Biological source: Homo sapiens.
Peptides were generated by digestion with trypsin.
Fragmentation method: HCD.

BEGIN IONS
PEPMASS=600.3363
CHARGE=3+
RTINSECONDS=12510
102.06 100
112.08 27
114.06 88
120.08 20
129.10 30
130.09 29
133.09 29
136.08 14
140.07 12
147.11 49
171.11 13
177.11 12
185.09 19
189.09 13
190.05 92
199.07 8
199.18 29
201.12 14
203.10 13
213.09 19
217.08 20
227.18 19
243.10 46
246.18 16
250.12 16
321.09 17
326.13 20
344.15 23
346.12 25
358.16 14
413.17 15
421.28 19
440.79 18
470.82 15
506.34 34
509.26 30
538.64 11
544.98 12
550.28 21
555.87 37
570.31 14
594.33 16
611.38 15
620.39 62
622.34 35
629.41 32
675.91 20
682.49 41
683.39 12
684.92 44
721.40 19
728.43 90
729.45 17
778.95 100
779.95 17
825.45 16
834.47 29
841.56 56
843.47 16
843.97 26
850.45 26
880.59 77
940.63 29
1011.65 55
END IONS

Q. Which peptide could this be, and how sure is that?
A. [Acetyl]-AETSEEVAVLVQRVVK (99%)

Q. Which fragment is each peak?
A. y1 at 147.11; y2 at 246.18; y5 at 629.41; y7 at 841.56; y7^2 at 421.28; y8 at 940.63; y8^2 at 470.82; y9^2 at 506.34; y10^2 at 555.87; y11^2 at 620.39; y12^2 at 684.92; y13^2 at 728.43; y14^2 at 778.95; y15^2 at 843.47; b1 at 114.06; b2 at 243.10; b3 at 344.15; y1-H2O at 129.10; y1-NH3 at 130.09; y11-H2O^2 at 611.38; y12-H2O^2 at 675.91; y15-H2O^2 at 834.47; b3-H2O at 326.13; b4-H2O at 413.17; p-H2O^3 at 594.33; internal VA at 171.11; internal TS at 189.09; internal SE-H2O at 199.07; internal SE at 217.08; internal SEE at 346.12; internal EEV at 358.16; E immonium at 102.06; y15^2 13C at 843.97

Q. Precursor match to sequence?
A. We calculate m/z 600.3352, so the error is +1.9 ppm.

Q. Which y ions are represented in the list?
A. y1, y2, y5, y7, y8, y9, y10, y11, y12, y13, y14 and y15.

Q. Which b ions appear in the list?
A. b1, b2 and b3.